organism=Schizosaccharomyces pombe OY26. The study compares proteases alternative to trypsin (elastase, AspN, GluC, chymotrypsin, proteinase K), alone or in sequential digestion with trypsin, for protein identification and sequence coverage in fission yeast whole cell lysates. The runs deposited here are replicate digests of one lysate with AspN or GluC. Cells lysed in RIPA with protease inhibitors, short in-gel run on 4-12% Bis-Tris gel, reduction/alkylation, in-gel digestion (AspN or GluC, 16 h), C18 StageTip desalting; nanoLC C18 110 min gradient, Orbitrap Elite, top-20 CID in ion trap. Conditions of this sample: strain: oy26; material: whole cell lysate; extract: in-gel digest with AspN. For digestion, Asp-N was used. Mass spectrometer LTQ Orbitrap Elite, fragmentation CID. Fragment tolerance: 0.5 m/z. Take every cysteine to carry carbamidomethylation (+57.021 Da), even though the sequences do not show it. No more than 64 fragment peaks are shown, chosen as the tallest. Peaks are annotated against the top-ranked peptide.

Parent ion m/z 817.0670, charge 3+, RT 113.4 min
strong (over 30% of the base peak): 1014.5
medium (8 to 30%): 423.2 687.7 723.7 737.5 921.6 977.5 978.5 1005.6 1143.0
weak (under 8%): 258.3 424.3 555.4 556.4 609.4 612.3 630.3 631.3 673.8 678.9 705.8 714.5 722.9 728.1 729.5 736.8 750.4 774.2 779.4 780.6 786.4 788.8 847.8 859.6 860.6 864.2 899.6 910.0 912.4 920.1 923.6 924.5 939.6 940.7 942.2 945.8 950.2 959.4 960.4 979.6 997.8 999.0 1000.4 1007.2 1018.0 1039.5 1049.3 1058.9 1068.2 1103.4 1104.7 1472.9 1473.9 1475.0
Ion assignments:
- y3, 423.2
- y5, 609.4
- y7, 779.4
- y9, 977.5
- b7, 630.3
- b13++, 687.7
- b14, 1472.9
- b20++, 1014.5
- b22++, 1143.0
- b14-H2O++, 728.1
- y3 13C, 424.3
- y9 13C, 978.5
- b14 13C, 1473.9
Top candidate: DSIGGTVTCVIRNVPTGLGEPCF
Chance of being right: 0.99
Precursor mass error: +0.6 ppm
Matched intensity: 53%
Cleavages seen: 7 of 22
Species: Schizosaccharomyces pombe
Order not fixed by the main ion series: D1-V7, T8-N13, P15-T16, G17-L18, G19-E20, P21-C22